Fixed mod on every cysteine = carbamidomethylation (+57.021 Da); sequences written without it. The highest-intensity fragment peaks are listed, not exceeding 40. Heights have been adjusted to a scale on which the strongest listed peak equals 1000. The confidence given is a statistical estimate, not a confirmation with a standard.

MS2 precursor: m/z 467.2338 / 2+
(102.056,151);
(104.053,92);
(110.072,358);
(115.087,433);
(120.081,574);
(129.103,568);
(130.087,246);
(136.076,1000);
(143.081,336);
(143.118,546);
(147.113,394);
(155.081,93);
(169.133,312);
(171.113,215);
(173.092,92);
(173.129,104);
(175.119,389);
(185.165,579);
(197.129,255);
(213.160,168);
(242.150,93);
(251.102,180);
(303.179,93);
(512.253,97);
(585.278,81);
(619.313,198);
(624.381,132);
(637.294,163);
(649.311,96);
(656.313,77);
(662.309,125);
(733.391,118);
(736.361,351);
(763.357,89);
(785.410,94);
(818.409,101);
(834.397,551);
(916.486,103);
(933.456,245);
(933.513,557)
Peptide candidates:
* VANHYAMK, probability 0.99
PTMs: none
Molecular formula: C41H64N12O11S
Monoisotopic mass: 932.4538 Da
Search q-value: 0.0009
Explained peaks:
(102.056,151) [n/a];
(104.053,92) [Imm-M];
(110.072,358) [Imm-H];
(115.087,433) [n/a];
(120.081,574) [n/a];
(129.103,568) [y1-18];
(130.087,246) [y1-17];
(136.076,1000) [Imm-Y];
(143.081,336) [n/a];
(143.118,546) [a2];
(147.113,394) [y1];
(155.081,93) [n/a];
(169.133,312) [n/a];
(171.113,215) [b2];
(173.092,92) [n/a];
(173.129,104) [n/a];
(175.119,389) [n/a];
(185.165,579) [n/a];
(197.129,255) [n/a];
(213.160,168) [n/a];
(242.150,93) [n/a];
(251.102,180) [n/a];
(303.179,93) [n/a];
(512.253,97) [y4];
(585.278,81) [b5];
(619.313,198) [n/a];
(624.381,132) [n/a];
(637.294,163) [n/a];
(649.311,96) [y5];
(656.313,77) [b6];
(662.309,125) [n/a];
(733.391,118) [n/a];
(736.361,351) [n/a];
(763.357,89) [y6];
(785.410,94) [n/a];
(818.409,101) [n/a];
(834.397,551) [y7];
(916.486,103) [n/a];
(933.456,245) [prec];
(933.513,557) [n/a]

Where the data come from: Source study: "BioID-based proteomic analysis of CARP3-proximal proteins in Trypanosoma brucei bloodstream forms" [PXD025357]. Sample organism: Trypanosoma brucei. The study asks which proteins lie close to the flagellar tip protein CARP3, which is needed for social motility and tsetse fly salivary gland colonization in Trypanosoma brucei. Sample conditions: material: cells; time: bloodstream form. Proteolytic enzyme: trypsin. Which instrument? Q Exactive. Multiply charged fragments may be listed at their singly charged m/z, since the data were charge-deconvoluted.